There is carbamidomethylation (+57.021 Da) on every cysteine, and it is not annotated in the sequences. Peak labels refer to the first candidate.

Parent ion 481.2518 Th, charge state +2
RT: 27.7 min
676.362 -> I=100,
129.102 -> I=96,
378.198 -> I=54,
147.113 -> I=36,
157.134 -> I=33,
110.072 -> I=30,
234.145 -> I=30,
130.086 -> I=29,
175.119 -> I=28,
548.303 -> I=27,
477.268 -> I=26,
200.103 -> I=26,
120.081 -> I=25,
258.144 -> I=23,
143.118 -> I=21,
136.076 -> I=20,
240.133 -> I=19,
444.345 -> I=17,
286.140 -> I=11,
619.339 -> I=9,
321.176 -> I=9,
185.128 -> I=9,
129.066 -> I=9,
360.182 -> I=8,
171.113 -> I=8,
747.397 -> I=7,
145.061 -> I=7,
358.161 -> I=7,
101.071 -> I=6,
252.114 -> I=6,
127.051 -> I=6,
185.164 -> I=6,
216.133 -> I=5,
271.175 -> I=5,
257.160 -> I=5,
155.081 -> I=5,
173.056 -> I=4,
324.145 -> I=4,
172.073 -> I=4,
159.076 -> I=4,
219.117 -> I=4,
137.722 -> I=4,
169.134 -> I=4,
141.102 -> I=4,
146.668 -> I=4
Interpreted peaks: 147.11 = y1 +K, 234.15 = y2 +S, 321.18 = y3 +S, 378.20 = y4 +G, 477.27 = y5 +V, 548.30 = y6 +A, 619.34 = y7 +A, 676.36 = y8 +G, 173.06 = b2 +DG, 286.14 = b3 +I, 129.10 = y1-H2O, 130.09 = y1-NH3, 216.13 = y2-H2O, 145.06 = a2, 258.14 = a3, 101.07 = int(GA-CO), 129.07 = int(GA), 143.12 = int(GI-CO), 171.11 = int(GI), 200.10 = int(GAA)
Rank 1: DGIGAAVGSSK, high, 99%
Mass error: +1.5 ppm
Bond coverage: 9 of 10
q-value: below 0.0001
Precursor neutral mass: 960.489 Da

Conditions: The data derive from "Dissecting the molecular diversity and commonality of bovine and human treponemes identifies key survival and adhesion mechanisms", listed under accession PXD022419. The sample: material: cell pellet. The peptides result from digestion with trypsin. Spectra were acquired on Q Exactive.